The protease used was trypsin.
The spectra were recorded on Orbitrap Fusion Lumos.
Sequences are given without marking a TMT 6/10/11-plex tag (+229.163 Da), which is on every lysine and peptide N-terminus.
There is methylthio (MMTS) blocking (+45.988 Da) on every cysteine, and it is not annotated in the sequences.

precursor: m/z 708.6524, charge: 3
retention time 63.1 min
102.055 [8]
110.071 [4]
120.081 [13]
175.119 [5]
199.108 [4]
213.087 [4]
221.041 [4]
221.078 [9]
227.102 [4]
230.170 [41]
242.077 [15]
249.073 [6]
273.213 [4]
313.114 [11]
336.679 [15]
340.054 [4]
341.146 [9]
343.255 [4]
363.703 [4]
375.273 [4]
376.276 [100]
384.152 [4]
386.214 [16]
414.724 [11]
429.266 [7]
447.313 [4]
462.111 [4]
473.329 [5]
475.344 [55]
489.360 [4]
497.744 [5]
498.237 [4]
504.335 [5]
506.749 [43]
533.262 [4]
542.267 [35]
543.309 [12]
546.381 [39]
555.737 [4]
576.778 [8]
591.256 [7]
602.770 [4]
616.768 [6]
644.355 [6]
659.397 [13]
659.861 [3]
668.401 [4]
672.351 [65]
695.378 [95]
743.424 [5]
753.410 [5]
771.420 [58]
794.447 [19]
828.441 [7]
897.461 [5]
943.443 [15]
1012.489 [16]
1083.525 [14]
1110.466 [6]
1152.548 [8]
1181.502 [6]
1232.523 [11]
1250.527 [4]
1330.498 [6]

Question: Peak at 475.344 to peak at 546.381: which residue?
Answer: Taking the difference yields 71.037, in agreement with alanine (A), residue mass 71.037.

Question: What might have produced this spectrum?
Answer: AQNEVGS[+79.9663]DACVCAVK
Match confidence: secure, 99%

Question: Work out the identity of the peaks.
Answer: 102.055 [E immonium], 221.041 [internal AC], 221.078 [internal CV-CO], 230.170 [cleaved tag], 249.073 [internal CV], 273.213 [a1], 340.054 [internal GS[+79.9663]D], 376.276 [y1], 429.266 [b2], 475.344 [y2], 543.309 [b3], 546.381 [y3], 644.355 [a4], 672.351 [b4], 695.378 [y4], 743.424 [a5], 753.410 [b5-H2O], 771.420 [b5], 794.447 [y5], 828.441 [b6], 897.461 [b7-H3PO4], 943.443 [y6], 1012.489 [b8-H3PO4], 1083.525 [b9-H3PO4], 1110.466 [b8], 1181.502 [b9], 1232.523 [b10-H3PO4], 1330.498 [b10]